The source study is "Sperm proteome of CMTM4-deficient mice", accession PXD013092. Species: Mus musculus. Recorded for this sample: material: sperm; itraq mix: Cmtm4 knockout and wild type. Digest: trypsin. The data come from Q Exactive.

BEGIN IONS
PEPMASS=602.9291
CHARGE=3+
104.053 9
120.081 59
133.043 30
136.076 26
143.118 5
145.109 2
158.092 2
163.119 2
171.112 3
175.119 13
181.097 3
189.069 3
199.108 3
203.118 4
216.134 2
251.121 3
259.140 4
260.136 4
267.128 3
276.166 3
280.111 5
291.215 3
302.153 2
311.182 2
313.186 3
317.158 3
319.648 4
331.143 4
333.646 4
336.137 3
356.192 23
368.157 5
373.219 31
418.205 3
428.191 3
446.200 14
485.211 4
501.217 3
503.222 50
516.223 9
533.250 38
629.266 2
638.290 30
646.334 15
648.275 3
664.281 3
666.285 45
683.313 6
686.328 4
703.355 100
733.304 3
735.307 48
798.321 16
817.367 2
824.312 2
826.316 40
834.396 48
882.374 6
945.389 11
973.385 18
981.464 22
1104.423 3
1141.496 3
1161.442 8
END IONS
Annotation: 175.119 is y1 +R, 276.166 is y2 +T, 373.219 is y3 +P, 533.250 is y4 +C[+57.0215], 267.128 is y4(2+), 646.334 is y5 +L, 703.355 is y6 +G, 834.396 is y7 +M, 981.464 is y8 +F, 1141.496 is y9 +C[+57.0215], 260.136 is b1 +[+144.1021]-N[+0.9840], 317.158 is b2 +G, 446.200 is b3 +E, 503.222 is b4 +G, 666.285 is b5 +Y, 826.316 is b6 +C[+57.0215], 973.385 is b7 +F, 1104.423 is b8 +M, 1161.442 is b9 +G, 158.092 is y1-17, 259.140 is y2-17, 356.192 is y3-17, 516.223 is y4-17, 686.328 is y6-17, 817.367 is y7-17, 428.191 is b3-18, 485.211 is b4-18, 648.275 is b5-18, 418.205 is a3, 638.290 is a5, 798.321 is a6, 945.389 is a7, 143.118 is internal GL-28, 171.112 is internal GL, 181.097 is internal PT-18, 189.069 is internal MG, 199.108 is internal PT, 302.153 is internal MGL, 331.143 is internal GLC[+57.0215], 336.137 is internal FMG, 104.053 is imm(M), 120.081 is imm(F), 133.043 is imm(C(cam)), 136.076 is imm(Y), 145.109 is cleaved tag
Candidate: [+144.1021]-N[+0.9840]GEGYC[+57.0215]FMGLC[+57.0215]PTR
Estimated confidence: almost certain
Close rivals: none
Modified residues: an iTRAQ 4-plex tag on the N-terminus, deamidation on N1, carbamidomethylation on C6 and carbamidomethylation on C11 | Molecular formula: C73[13C]3H115N20[15N]O24S3 | Theoretical neutral mass: 1805.7657 Da | Error: -0.1 ppm | Matched intensity: 87% | Backbone bonds with an ion: 13 of 13 | From protein: Disintegrin and metalloproteinase domain-containing protein 7 (Adam7, O35227) | Location: 493-506 | Taxon: Mus musculus | Neutral mass: 1805.765 Da | Residues the ladder does not order: none